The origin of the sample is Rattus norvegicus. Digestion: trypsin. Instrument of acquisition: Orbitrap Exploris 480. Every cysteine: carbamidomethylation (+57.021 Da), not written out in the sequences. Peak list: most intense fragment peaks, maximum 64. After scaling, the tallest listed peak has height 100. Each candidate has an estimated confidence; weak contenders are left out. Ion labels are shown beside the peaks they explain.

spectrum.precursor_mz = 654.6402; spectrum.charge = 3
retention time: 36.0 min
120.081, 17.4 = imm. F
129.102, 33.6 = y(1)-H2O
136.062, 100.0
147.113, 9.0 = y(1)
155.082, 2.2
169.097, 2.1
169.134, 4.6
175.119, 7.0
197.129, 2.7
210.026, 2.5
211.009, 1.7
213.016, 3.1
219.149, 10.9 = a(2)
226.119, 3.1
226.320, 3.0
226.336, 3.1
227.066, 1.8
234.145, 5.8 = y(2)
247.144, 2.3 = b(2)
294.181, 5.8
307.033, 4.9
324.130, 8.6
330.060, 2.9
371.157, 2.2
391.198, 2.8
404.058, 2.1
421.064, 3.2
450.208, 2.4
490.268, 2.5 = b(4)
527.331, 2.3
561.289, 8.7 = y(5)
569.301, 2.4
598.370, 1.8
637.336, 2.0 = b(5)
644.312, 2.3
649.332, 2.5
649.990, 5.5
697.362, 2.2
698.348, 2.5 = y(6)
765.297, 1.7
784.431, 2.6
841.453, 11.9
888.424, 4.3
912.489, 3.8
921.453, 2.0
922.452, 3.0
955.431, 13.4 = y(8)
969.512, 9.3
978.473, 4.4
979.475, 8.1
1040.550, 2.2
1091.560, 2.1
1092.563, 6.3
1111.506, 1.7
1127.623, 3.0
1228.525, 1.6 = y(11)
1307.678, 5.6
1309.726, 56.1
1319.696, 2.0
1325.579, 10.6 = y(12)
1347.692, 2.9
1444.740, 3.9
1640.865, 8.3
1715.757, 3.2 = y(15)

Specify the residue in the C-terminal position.
That is lysine (K).

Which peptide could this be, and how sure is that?
FVKDFPGSEPCHPTESK
ID confidence: firm
Apparently also in the isolation window: EGHPVTSEPSRPEPAVFK (3+, m/z 655.33): 294.181 = y(2), 324.130 = b(3), 1127.623 = y(10), 1444.740 = y(13), 1640.865 = y(15)